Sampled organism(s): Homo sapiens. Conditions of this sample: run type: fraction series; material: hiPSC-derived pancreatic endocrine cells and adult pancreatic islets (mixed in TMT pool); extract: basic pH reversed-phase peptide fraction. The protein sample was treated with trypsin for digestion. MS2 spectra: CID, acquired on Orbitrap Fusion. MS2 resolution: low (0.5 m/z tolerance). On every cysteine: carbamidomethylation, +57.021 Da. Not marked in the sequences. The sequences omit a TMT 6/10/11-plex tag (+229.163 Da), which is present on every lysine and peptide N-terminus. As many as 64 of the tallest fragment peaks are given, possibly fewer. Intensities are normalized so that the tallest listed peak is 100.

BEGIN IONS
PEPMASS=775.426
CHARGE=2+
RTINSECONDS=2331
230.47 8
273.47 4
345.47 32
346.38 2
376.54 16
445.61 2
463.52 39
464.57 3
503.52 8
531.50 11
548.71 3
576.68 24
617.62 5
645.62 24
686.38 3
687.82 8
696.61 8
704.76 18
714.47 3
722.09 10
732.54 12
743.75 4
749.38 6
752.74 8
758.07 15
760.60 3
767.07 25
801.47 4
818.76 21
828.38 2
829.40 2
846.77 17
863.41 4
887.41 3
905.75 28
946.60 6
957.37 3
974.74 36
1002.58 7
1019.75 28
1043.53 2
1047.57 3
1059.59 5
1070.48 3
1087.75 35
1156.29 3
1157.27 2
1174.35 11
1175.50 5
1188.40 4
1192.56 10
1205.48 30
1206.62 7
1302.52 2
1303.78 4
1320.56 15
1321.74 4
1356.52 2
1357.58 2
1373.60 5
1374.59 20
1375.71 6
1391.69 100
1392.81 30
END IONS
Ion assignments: 376.54 y1 +K, 463.52 y2 +S, 576.68 y3 +I, 704.76 y4 +Q, 818.76 y5 +N, 905.75 y6 +S, 1019.75 y7 +N, 345.47 b1 +D, 531.50 b2 +W, 645.62 b3 +N, 732.54 b4 +S, 846.77 b5 +N, 974.74 b6 +Q, 1087.75 b7 +I, 445.61 y2-H2O, 503.52 a2, 617.62 a3, 464.57 y2 M+1
Possible peptides:
1. DWNSNQISK [very high]
PTMs: only the fixed ones | Formula: C62[13C]8H110N16[15N]2O21 | Theoretical neutral mass: 1548.8302 Da | Share of listed intensity explained: 46% | Cleavages seen: 8 of 8 | Source protein: Chymotrypsin-like elastase family member 2A (CELA2A, P08217) | Protein positions: 110-118 | Protein's organism: Homo sapiens | Observed mass: 1548.837 Da | Order not fixed by the main ion series: none